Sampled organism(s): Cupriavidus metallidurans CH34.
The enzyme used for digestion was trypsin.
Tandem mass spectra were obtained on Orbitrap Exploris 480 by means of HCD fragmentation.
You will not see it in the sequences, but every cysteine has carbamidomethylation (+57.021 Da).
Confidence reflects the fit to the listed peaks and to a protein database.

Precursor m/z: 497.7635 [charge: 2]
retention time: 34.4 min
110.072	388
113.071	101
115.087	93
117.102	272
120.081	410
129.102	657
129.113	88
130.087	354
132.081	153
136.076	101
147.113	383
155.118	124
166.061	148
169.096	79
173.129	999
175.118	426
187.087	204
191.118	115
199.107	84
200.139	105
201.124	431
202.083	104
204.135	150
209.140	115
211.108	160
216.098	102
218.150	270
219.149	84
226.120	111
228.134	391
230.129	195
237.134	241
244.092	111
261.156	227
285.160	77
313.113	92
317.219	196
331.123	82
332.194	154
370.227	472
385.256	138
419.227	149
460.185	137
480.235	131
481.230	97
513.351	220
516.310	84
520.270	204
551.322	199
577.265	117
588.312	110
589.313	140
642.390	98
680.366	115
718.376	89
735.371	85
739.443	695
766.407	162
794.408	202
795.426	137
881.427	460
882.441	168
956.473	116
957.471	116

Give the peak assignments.
147.113	y1 +K
218.150	y2 +A
317.219	y3 +V
551.322	y5 +SF
680.366	y6 +E
794.408	y7 +N
881.427	y8 +S
201.124	b2 +LS
129.102	y1-H2O
130.087	y1-NH3
200.139	y2-H2O
173.129	a2
313.113	int(SNE-H2O)
331.123	int(SNE)
120.081	immonium F

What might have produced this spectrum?
LSNESFVAK
ID confidence: firm
Next best: none in contention

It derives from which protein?
Valine--tRNA ligase (valS, Q1LK19), residues 915 to 923.